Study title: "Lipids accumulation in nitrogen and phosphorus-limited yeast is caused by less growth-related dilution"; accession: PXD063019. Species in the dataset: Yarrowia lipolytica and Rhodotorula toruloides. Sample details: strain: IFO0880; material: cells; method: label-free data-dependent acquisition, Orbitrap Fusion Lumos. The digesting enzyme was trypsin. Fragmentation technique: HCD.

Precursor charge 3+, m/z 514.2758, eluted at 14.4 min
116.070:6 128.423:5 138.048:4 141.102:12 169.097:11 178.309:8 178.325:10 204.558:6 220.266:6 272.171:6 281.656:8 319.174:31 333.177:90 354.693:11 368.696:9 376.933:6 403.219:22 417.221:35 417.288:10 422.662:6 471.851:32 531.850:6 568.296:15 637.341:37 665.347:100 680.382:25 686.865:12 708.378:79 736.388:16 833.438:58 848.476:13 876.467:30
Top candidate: RAPPSAGAPAPGAGHAR (prob. 0.90)
Mods: none
Molecular formula: C65H105N25O19
Monoisotopic mass: 1539.8019 Da
Precursor mass error: +2.4 ppm
Intensity explained: 83%
Assigned peaks:
y7 665.35
y7^2 333.18
b8 708.38
y9 833.44
b7 637.34
y9^2 417.22
b7^2 319.17
b10 876.47
a8 680.38
b9^2 403.22
y8 736.39
y6 568.30
a10 848.48
int AP-CO 141.10
int AP 169.10
b8^2 354.69
y8^2 368.70
b6-H2O^2 281.66